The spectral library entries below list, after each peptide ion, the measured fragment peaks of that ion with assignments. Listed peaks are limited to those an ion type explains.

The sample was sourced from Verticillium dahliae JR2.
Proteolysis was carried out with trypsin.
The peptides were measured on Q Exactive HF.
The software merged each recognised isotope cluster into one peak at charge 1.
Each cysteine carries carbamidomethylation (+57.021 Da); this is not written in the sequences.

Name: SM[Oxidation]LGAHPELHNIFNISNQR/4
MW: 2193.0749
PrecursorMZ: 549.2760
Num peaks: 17
171.076 17 b2-CH4SO
171.112 5 int LG
175.120 29 y1
235.075 33 b2
286.147 5 y2-NH3
303.176 4 y2
379.206 6 int LGAH
400.195 5 y3-NH3
417.219 18 y3
504.252 100 y4
617.336 28 y5
714.352 18 y6-NH3
731.378 84 y6
861.415 7 y7-NH3
878.448 82 y7
1089.513 13 b10
1203.554 64 b11
Match confidence: firm, 99%